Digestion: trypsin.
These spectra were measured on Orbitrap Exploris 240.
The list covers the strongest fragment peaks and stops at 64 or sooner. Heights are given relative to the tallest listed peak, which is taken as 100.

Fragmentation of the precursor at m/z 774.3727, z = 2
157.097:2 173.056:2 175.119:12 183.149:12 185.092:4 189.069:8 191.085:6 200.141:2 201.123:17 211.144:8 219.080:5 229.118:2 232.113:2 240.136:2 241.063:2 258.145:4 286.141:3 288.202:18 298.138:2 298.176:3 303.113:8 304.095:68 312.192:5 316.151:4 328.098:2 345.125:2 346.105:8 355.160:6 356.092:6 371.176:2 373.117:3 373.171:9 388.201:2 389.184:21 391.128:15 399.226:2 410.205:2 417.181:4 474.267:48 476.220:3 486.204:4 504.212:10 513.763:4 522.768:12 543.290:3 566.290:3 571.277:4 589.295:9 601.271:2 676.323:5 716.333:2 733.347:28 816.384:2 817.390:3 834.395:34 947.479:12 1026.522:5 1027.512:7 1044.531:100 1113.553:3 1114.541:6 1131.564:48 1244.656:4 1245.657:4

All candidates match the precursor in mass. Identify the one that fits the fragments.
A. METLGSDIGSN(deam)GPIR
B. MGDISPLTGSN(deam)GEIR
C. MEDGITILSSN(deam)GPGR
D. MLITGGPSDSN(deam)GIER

B, MGDISPLTGSN(deam)GEIR. b and y ions matched in the spectrum: 2 for A, 17 for B, 1 for C and 4 for D.

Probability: 0.99
Ion assignments: internal SP-CO 157.097 | internal GD 173.056 | y1 175.119 | internal PL-CO 183.149 | internal SP 185.092 | b2 189.069 | internal IS 201.123 | internal PL 211.144 | internal DI 229.118 | internal GDI 286.141 | y2 288.202 | internal DIS-H2O 298.138 | internal ISP 298.176 | b3 304.095 | internal PLT 312.192 | internal DIS 316.151 | internal GDIS 373.171 | a4 389.184 | internal SPLT 399.226 | b4 417.181 | y4 474.267 | a5 476.220 | b5-H2O 486.204 | b5 504.212 | y10-H2O^2 513.763 | y10^2 522.768 | y11^2 566.290 | y5-H2O 571.277 | y5 589.295 | y6 676.323 | y7 733.347 | y8-H2O 816.384 | y8 834.395 | y9 947.479 | y10-H2O 1026.522 | y10-NH3 1027.512 | y10 1044.531 | y11-H2O 1113.553 | y11-NH3 1114.541 | y11 1131.564 | y12 1244.656 | y12+i 1245.657